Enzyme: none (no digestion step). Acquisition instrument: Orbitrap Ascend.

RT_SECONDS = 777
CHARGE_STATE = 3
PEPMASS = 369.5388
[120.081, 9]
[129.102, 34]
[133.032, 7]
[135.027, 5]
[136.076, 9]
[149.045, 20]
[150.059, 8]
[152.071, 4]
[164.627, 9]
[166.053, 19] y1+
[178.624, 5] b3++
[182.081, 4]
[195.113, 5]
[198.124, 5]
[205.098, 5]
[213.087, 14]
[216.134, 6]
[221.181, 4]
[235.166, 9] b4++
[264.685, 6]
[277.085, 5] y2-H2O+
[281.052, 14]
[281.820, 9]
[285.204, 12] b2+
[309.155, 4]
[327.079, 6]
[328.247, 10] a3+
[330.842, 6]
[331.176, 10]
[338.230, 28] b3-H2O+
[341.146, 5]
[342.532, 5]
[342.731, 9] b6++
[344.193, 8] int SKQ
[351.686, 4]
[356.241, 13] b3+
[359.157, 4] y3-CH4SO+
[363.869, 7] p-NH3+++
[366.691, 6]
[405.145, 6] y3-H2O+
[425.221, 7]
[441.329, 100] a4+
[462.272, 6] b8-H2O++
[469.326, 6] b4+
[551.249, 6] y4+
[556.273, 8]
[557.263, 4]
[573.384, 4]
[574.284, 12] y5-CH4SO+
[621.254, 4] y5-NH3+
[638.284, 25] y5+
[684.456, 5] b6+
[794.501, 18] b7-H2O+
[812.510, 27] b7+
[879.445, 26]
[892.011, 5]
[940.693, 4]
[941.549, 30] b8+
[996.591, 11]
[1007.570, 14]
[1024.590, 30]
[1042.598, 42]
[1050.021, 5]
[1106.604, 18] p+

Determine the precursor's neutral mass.
1105.595 Da, i.e. (m/z − 1.00728) × 3.

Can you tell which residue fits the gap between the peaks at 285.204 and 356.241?
The residue mass of alanine (A) is 71.037, which matches the gap of 71.037.

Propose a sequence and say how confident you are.
1) RKALSKQEM[+15.9949], probability 99%

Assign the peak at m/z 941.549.
The peak at m/z 941.549 is assigned to b8+, which represents the first 8 residues (RKALSKQE), charge 1+.

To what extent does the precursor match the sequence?
Expected m/z 369.5377; deviation +2.9 ppm.

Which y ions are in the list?
y1, y4 and y5.